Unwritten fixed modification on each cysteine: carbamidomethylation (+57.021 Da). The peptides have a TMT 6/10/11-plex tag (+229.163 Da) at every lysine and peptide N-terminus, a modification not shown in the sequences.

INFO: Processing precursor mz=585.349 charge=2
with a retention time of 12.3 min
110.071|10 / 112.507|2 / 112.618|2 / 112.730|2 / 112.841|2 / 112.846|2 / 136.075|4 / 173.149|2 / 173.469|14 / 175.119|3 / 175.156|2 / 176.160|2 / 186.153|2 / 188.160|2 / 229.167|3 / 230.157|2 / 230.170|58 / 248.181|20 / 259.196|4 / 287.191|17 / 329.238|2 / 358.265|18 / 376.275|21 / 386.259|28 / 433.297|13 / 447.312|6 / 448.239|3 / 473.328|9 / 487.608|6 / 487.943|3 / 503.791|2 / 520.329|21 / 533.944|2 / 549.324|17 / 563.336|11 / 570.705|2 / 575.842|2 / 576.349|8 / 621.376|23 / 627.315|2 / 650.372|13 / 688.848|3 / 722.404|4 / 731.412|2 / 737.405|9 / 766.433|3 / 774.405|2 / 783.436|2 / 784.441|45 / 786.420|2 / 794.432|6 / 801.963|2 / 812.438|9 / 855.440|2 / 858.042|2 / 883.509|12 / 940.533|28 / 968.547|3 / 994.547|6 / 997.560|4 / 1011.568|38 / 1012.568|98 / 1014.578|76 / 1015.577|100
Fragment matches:
| m/z | ion |
|---|---|
| 136.075 | immonium Y |
| 230.170 | intact tag |
| 259.196 | a1+ |
| 287.191 | b1+ |
| 358.265 | a2+ |
| 376.275 | y1+ |
| 386.259 | b2+ |
| 433.297 | y2+ |
| 520.329 | y3+ |
| 549.324 | b3+ |
| 576.349 | parent-H2O++ |
| 621.376 | y4+ |
| 650.372 | b4+ |
| 737.405 | b5+ |
| 766.433 | y5-H2O+ |
| 784.441 | y5+ |
| 794.432 | b6+ |
| 883.509 | y6+ |
ID: GVYTSGK, near certain, 99%
Modifications: only the fixed ones
Formula: C47[13C]8H90N10[15N]2O15
Theoretical neutral mass: 1168.6858 Da
Bonds covered: 6 of 6
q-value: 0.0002
Protein: DNA replication licensing factor MCM4 (CTHT_0057150, G0SCG6)
Species: Chaetomium thermophilum
Neutral mass: 1168.683 Da

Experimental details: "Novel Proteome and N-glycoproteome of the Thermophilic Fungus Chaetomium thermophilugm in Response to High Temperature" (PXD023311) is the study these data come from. The biological material was derived from Thermochaetoides thermophila. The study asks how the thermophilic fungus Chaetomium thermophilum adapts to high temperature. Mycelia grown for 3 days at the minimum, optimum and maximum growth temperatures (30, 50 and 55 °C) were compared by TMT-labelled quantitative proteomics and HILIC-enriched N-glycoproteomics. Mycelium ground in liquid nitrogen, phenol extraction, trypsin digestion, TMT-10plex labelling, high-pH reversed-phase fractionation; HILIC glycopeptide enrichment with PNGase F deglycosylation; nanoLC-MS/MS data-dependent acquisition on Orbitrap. Proteins were proteolysed with trypsin. The peptide ions were fragmented by HCD; the mass spectrometer was Q Exactive Plus.